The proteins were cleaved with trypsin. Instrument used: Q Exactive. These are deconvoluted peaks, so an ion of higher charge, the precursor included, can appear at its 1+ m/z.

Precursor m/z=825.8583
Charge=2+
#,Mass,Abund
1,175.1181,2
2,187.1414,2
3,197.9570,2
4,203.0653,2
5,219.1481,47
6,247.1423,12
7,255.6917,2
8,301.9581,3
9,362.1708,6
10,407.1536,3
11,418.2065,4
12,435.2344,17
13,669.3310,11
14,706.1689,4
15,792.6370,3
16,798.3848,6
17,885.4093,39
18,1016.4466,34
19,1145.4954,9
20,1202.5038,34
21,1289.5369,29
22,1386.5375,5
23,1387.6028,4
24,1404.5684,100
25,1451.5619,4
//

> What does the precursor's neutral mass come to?
1649.702 Da = 2 × (m/z − 1.00728).

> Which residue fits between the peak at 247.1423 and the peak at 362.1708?
Measured gap 115.0285 versus residue mass 115.0269: a match to aspartate (D).

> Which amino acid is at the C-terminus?
Arginine, R.

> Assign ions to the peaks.
175.1181 = y1 +R, 435.2344 = y3 +PY, 669.3310 = y5 +SF, 798.3848 = y6 +E, 885.4093 = y7 +S, 1016.4466 = y8 +M, 1145.4954 = y9 +E, 1202.5038 = y10 +G, 1289.5369 = y11 +S, 1404.5684 = y12 +D, 247.1423 = b2 +FV, 362.1708 = b3 +D, 418.2065 = y3-NH3, 1386.5375 = y12-H2O, 219.1481 = a2, 203.0653 = internal-DS

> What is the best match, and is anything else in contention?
{"FVDSGEMSESFPYR": "99%"}

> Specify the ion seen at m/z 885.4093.
The ion at m/z 885.4093 is y7, corresponding to the last 7 residues (SESFPYR), charge 1+.

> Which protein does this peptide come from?
CREB-binding protein (CREBBP, Q92793), residues 1379 to 1392.

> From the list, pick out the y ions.
y1, y3, y5, y6, y7, y8, y9, y10, y11 and y12.

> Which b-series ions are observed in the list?
b2 and b3.